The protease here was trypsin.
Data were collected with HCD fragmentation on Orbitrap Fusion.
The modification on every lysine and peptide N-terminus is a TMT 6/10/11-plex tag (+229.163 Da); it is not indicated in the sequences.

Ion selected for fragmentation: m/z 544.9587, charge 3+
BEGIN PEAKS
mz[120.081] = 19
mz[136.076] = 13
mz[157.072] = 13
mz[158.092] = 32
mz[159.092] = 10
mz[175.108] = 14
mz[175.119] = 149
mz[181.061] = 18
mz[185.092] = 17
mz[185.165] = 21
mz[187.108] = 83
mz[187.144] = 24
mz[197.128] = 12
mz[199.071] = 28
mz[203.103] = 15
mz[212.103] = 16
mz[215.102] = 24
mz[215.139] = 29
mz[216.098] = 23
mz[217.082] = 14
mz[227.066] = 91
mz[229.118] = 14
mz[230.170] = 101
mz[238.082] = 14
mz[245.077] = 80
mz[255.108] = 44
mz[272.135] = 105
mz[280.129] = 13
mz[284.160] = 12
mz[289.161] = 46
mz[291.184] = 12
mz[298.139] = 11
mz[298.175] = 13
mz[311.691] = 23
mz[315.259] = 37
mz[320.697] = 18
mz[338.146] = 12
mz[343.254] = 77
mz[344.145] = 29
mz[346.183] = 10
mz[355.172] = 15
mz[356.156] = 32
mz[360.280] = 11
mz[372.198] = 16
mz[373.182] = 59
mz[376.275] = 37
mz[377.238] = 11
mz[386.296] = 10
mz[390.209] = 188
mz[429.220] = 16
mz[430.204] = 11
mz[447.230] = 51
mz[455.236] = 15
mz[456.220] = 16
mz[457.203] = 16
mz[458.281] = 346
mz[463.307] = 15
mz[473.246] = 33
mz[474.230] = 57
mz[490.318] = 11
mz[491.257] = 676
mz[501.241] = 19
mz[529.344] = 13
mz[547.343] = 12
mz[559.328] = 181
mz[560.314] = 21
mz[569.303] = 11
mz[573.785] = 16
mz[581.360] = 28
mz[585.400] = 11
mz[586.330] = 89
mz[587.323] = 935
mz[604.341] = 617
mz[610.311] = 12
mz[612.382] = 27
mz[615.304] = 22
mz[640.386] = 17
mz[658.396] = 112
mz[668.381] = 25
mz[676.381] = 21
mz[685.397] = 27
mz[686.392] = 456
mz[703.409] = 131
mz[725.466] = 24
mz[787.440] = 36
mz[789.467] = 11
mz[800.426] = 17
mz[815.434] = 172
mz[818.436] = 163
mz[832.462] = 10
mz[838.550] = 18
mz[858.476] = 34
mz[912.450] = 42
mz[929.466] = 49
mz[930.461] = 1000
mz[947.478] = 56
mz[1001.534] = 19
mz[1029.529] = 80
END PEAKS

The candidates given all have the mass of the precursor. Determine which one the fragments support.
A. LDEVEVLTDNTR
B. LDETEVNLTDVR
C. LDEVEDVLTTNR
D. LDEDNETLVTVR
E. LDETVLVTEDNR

C, LDEVEDVLTTNR.

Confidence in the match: secure
Peak annotations: 930.461 = b6, 587.323 = b3, 491.257 = y4, 604.341 = y5, 686.392 = b4, 458.281 = b2, 390.209 = y3, 559.328 = a3, 815.434 = b5, 818.436 = y7, 175.119 = y1, 703.409 = y6, 658.396 = a4, 272.135 = y2-17, 230.170 = whole tag, 227.066 = internal DE-18, 586.330 = y5-18, 187.108 = internal DV-28, 1029.529 = b7, 245.077 = internal DE, 343.254 = b1, 373.182 = y3-17, 474.230 = y4-17, 947.478 = y8, 929.466 = y8-18, 289.161 = y2, 912.450 = b6-18, 315.259 = a1, 787.440 = a5, 473.246 = y4-18, 158.092 = y1-17, 215.139 = internal LT, 344.145 = internal DEV, 685.397 = y6-18, 668.381 = b4-18, 215.102 = internal DV, 187.144 = internal LT-28, 216.098 = internal TN, 1001.534 = a7, 800.426 = y7-18, 185.092 = internal TT-18, 372.198 = y3-18, 203.103 = internal TT, 229.118 = internal EV, 217.082 = internal DE-28, 175.108 = internal TT-28, 197.128 = internal LT-18